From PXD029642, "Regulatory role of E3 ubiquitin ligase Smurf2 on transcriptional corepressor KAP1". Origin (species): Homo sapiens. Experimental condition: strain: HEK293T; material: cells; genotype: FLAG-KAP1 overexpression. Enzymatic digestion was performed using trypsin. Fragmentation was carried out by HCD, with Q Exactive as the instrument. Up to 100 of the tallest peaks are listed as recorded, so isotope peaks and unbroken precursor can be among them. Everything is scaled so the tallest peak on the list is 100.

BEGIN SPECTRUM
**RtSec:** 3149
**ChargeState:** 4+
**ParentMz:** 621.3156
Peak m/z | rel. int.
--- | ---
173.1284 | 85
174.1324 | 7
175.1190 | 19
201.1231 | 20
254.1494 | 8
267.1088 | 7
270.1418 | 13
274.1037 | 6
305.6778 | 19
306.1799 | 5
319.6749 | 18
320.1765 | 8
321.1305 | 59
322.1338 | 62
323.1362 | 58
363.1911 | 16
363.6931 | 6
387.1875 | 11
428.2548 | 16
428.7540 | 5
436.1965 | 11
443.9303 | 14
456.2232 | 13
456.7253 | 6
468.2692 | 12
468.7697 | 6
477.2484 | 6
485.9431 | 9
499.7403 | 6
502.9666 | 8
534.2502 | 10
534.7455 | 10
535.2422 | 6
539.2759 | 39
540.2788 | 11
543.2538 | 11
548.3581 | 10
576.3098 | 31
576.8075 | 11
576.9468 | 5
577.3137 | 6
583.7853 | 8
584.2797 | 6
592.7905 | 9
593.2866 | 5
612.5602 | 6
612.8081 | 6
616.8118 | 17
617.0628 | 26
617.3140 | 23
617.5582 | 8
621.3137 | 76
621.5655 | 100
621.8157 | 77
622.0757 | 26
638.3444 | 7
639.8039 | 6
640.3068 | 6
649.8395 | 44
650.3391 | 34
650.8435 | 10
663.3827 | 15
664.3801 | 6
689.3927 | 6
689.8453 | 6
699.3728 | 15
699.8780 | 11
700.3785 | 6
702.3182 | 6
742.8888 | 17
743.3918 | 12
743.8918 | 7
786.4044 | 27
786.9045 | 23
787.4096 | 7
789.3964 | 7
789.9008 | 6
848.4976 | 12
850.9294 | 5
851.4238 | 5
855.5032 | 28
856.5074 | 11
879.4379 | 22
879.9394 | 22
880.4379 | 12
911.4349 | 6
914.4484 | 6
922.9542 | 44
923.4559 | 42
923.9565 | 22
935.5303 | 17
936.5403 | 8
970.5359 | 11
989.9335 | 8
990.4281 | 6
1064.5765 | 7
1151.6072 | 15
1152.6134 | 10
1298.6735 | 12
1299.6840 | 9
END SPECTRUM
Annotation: y1 at 175.1190; b4^2+ at 270.1418; SGE internal at 274.1037; b5^2+ at 319.6749; b5^2+ iso1 at 320.1765; b6^2+ at 363.1911; b6^2+ iso1 at 363.6931; b8^2+ at 456.2232; b8^2+ iso1 at 456.7253; y8^2+ at 468.2692; y8^2+ iso1 at 468.7697; b9^2+ at 499.7403; b10-H2O^2+ at 534.2502; b4 at 539.2759; b4 iso1 at 540.2788; b10^2+ at 543.2538; y4 at 548.3581; y10^2+ at 576.3098; y10^2+ iso1 at 576.8075; y10^2+ iso2 at 577.3137; b11-H2O^2+ at 583.7853; b11-NH3^2+ at 584.2797; b11^2+ at 592.7905; b11^2+ iso1 at 593.2866; parent-H2O^4+ at 616.8118; parent-NH3^4+ at 617.0628; parent-NH3^4+ iso1 at 617.3140; parent^4+ at 621.3137; parent^4+ iso1 at 621.5655; parent^4+ iso2 at 621.8157; b5 at 638.3444; y11^2+ at 649.8395; y11^2+ iso1 at 650.3391; y11^2+ iso2 at 650.8435; y5 at 663.3827; y5 iso1 at 664.3801; y12^2+ at 699.3728; y12^2+ iso1 at 699.8780; y12^2+ iso2 at 700.3785; y13^2+ at 742.8888; y13^2+ iso1 at 743.3918; y13^2+ iso2 at 743.8918; y14^2+ at 786.4044; y14^2+ iso1 at 786.9045; y14^2+ iso2 at 787.4096; y7 at 848.4976; y15^2+ at 850.9294; y15^2+ iso1 at 851.4238; y16^2+ at 879.4379; y16^2+ iso1 at 879.9394; y16^2+ iso2 at 880.4379; b8 at 911.4349; y17^2+ at 922.9542; y17^2+ iso1 at 923.4559; y17^2+ iso2 at 923.9565; y8 at 935.5303; y8 iso1 at 936.5403; y9 at 1064.5765; y10 at 1151.6072; y10 iso1 at 1152.6134; y11 at 1298.6735; y11 iso1 at 1299.6840
Peptide call: C[Carbamidomethyl]KLHVSGESSVFSESGKDFLLR - 99%
Molecular formula: C108H172N30O35S | Theoretical neutral mass: 2481.2322 Da | Error: +0.4 ppm | Intensity explained: 65% | Bonds covered: 15 of 21 | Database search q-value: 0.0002 | From protein: Zinc finger protein 552 (ZNF552, Q9H707) | Species: Homo sapiens | Measured neutral mass: 2481.233 Da | Residues whose order the peaks leave open: C1-H4, G16-K17, F19-L21